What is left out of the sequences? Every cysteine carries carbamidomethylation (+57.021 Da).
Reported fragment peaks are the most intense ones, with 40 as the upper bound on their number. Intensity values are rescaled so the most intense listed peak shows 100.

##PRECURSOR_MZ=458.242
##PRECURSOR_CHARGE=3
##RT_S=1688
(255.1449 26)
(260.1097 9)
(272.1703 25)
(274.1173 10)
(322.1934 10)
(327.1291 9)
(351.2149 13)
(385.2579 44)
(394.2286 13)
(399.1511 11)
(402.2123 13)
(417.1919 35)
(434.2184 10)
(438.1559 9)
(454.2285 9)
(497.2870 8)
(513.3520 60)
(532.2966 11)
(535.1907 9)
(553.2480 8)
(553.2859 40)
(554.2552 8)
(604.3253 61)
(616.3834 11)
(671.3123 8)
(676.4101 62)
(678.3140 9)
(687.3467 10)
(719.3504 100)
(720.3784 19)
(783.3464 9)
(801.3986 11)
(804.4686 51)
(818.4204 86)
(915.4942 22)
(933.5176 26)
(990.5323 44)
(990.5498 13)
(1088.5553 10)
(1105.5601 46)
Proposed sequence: IGPDGEQYKLPR (99%)
Molecular formula: C61H97N17O19
Calculated mass: 1371.7147 Da
Intensity explained: 49%
Taxon: Escherichia coli
Order taken from the database: I1-P3, P11-R12
Ion assignments:
y5: 676.4101
y4: 513.3520
y6: 804.4686
y9: 1105.5601
y8: 990.5323
y3: 385.2579
y9 2+: 553.2859
y2-NH3: 255.1449
y7: 933.5176
y2: 272.1703
y7-H2O: 915.4942
y6-NH3 2+: 394.2286
internal PDGE: 399.1511
internal GPDG: 327.1291

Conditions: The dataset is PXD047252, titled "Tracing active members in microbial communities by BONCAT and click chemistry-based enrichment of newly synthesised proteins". Species in the dataset: Saccharomyces cerevisiae and Escherichia coli str. K-12 substr. W3110. The study develops a workflow to enrich newly synthesised proteins labelled by BONCAT (azidohomoalanine) using click chemistry and streptavidin affinity capture for metaproteomics. It was tested on a mixture of AHA-labelled E. coli shifted from glucose to lactose and unlabelled yeast. It was then applied to a laboratory biogas reactor community shifted from glucose to ethanol. Recorded for this sample: extract: newly synthesised protein eluate (amino acid-blocked streptavidin beads). Proteolytic enzyme: trypsin. The peptides were measured on Bruker Daltonics timsTOF series.